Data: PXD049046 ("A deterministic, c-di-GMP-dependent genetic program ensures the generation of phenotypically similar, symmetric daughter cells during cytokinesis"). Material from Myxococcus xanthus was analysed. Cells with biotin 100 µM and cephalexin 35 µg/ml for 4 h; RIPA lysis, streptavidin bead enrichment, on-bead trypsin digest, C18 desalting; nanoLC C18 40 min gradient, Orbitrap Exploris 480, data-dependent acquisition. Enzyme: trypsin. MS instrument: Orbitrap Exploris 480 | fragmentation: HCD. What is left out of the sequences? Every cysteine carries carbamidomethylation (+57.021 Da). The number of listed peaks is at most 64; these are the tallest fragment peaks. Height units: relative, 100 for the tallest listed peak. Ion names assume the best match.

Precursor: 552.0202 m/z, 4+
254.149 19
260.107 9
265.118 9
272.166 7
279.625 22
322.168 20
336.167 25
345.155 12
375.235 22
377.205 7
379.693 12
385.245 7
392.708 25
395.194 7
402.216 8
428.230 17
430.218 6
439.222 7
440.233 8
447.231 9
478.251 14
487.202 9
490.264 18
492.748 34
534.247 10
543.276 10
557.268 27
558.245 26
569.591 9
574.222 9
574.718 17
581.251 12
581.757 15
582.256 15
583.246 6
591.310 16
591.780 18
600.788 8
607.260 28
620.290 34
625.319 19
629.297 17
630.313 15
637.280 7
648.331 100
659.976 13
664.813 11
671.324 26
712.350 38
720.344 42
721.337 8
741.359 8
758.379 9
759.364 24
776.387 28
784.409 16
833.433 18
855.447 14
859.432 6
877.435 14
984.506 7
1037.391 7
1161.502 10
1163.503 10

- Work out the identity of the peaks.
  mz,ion
375.235,y3 +SLR
490.264,y4 +D
591.310,y5 +T
648.331,y6 +G
776.387,y7 +Q
877.435,y8 +T
439.222,y8++
487.202,b4
558.245,b5 +A
279.625,b5++
671.324,b6 +I
336.167,b6++
784.409,b7 +L
392.708,b7++
855.447,b8 +A
428.230,b8++
492.748,b9++ +E
557.268,b10++ +E
600.788,b11++ +S
629.297,b12++ +G
664.813,b13++ +A
630.313,y6-H2O
758.379,y7-H2O
759.364,y7-NH3
379.693,y7-H2O++
859.432,y8-H2O
430.218,y8-H2O++
591.780,b11-H2O++
620.290,b12-H2O++

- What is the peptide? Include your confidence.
  HPDHAILAEESGATQGTDSLR
Est. probability: 99%
Next best: none
Likely also present: ASLLLCGNTR/2 at m/z 552.79, with b4 385.245, y4 447.231, y5 607.260, y6 720.344, y7 833.433